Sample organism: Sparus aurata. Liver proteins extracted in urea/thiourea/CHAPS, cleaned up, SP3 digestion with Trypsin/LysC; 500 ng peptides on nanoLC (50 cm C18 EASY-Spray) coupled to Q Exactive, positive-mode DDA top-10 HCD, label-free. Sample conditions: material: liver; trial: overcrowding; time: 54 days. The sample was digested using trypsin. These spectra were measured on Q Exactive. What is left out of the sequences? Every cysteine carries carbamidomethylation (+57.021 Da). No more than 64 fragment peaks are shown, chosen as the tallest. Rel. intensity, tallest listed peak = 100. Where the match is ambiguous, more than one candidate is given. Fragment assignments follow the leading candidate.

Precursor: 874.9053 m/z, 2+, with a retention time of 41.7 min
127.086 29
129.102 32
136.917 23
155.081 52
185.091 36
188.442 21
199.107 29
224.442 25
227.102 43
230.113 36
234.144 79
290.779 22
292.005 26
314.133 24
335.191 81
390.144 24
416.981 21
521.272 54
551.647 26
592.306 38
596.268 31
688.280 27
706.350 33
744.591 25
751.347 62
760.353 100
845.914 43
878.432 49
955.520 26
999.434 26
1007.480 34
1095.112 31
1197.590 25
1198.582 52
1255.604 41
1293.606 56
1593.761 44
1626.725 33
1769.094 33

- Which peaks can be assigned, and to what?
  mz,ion
234.144,y2+ +SK
335.191,y3+ +T
521.272,y4+ +W
592.306,y5+ +A
706.350,y6+ +N
878.432,y8+ +TA
1007.480,y9+ +E
1293.606,y12+ +GTQ
760.353,y14++ +PE
230.113,b3+ +AAS
129.102,y1-H2O+
751.347,y14-H2O++
596.268,b7-H2O+
185.091,SP internal
199.107,PE-CO internal
227.102,PE internal
314.133,SPE internal

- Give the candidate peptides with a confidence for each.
  AASPEGTQETANAWTSK (0.99)

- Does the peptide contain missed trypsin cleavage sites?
  Missed sites: 0.

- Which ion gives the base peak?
  The ion y14++ gives the peak at m/z 760.353; it corresponds to the last 14 residues (PEGTQETANAWTSK), charge 2+.

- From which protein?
  Vigilin (HDLBP, A0A671VJ82), residues 55 to 71.